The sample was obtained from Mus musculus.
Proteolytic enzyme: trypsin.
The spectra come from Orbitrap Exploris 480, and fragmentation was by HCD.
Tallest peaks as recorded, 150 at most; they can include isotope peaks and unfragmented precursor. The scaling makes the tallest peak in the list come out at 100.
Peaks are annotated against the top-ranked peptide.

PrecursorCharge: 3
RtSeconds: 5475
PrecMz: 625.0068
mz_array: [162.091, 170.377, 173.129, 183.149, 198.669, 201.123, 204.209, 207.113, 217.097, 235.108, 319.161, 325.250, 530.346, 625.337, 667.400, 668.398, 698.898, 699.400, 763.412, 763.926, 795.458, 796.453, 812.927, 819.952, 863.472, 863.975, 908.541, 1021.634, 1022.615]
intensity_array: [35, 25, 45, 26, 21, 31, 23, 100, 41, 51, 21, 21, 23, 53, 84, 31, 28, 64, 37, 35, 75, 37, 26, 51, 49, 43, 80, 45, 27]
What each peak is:
| m/z | ion |
|---|---|
| 530.346 | y4 |
| 667.400 | y5 +H |
| 795.458 | y6 +Q |
| 908.541 | y7 +L |
| 1021.634 | y8 +L |
| 698.898 | y11++ +NNF |
| 763.412 | y12++ +E |
| 819.952 | y13++ +L |
| 863.472 | y14++ +S |
| 235.108 | b2 +FS |
| 217.097 | b2-H2O |
| 207.113 | a2 |
| 173.129 | internal SL-CO |
| 201.123 | internal SL |
| 668.398 | y5 isotope |
| 863.975 | y14++ isotope |
Peptide: FSLENNFLLQHNIRK
Probability: 99%
PTMs: none | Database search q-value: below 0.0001 | Taxon: Mus musculus | Stretches of unproven order: N5-F7, N12-K15